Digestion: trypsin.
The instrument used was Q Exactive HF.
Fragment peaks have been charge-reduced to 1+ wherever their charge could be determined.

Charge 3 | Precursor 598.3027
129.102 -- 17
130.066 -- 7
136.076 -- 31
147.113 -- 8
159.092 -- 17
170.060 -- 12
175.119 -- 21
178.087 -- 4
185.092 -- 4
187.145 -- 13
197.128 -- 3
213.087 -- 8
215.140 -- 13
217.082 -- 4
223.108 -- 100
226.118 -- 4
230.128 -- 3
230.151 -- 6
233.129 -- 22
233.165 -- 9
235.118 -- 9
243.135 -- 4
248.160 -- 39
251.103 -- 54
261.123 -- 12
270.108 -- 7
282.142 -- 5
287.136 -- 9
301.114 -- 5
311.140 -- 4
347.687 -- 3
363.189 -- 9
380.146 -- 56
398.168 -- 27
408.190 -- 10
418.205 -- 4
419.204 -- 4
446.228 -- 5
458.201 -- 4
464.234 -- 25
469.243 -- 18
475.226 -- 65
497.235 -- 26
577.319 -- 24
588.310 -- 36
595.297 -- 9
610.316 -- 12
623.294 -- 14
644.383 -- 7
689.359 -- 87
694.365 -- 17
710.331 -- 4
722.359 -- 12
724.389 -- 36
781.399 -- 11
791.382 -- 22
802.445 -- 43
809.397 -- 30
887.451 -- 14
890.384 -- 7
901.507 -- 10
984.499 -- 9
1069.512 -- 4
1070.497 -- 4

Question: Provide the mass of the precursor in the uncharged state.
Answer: The m/z less the proton mass (1.00728), all multiplied by 3, is 1791.886 Da.

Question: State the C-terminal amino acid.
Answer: It is lysine (K).

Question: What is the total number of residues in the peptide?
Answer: 15 residues long.

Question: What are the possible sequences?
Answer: FDRGFVSPYFITDTK
Probability: 0.99

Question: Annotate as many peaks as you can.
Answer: y1-H2O (129.102) | immonium Y (136.076) | y1 (147.113) | y2-H2O (230.151) | y2 (248.160) | y3 (363.189) | internal PYF (408.190) | b3 (419.204) | y4-H2O (446.228) | y4 (464.234) | y5 (577.319) | a5 (595.297) | b5 (623.294) | a6 (694.365) | b6 (722.359) | y6 (724.389) | a7 (781.399) | b7-H2O (791.382) | b7 (809.397) | y7 (887.451) | y8 (984.499) | b9 (1069.512)

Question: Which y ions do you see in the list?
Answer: y1, y2, y3, y4, y5, y6, y7 and y8.

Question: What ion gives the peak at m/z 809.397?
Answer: m/z 809.397 is identified as b7, representing the first 7 residues (FDRGFVS), charge 1+.